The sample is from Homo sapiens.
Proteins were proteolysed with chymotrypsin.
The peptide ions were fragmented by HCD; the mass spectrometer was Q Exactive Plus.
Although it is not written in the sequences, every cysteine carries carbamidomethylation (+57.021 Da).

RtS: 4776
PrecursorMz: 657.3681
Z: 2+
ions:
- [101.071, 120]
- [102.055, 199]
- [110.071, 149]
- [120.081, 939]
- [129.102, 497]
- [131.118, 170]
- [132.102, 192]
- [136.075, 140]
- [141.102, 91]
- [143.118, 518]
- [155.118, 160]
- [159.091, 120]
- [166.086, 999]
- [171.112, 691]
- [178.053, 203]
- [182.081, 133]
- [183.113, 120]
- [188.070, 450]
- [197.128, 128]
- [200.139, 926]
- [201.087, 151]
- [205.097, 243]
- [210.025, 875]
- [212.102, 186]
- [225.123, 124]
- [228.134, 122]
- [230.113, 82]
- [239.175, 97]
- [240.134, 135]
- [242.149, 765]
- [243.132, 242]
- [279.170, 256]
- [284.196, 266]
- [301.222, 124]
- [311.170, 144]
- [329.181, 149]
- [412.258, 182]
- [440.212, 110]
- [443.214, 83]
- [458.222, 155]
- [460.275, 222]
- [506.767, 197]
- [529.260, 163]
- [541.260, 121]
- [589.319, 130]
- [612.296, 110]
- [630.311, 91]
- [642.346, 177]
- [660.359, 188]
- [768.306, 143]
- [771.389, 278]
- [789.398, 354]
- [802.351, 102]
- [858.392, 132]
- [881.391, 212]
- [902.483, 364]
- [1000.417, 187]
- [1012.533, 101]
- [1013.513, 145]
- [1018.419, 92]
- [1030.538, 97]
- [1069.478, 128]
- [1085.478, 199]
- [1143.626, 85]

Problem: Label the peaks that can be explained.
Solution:
101.071 → immonium Q
102.055 → immonium E
132.102 → y1
143.118 → a2
171.112 → b2
243.132 → y2-H2O
284.196 → b3
311.170 → internal-AEK-H2O
329.181 → internal-AEK
412.258 → b4
443.214 → internal-IEAE
458.222 → internal-EAEK
460.275 → y4
506.767 → y9-H2O²⁺
589.319 → y5
642.346 → y6-H2O
660.359 → y6
771.389 → y7-H2O
789.398 → y7
902.483 → y8
1012.533 → y9-H2O
1013.513 → y9-NH3
1030.538 → y9
1143.626 → y10

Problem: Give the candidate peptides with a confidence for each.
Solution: AVLQIEAEKAEL (prob. 99%)

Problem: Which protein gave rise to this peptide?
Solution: NADH dehydrogenase [ubiquinone] 1 beta subcomplex subunit 5, mitochondrial (NDUFB5, O43674), residues 138 to 149.

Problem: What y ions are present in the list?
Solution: y1, y4, y5, y6, y7, y8, y9 and y10.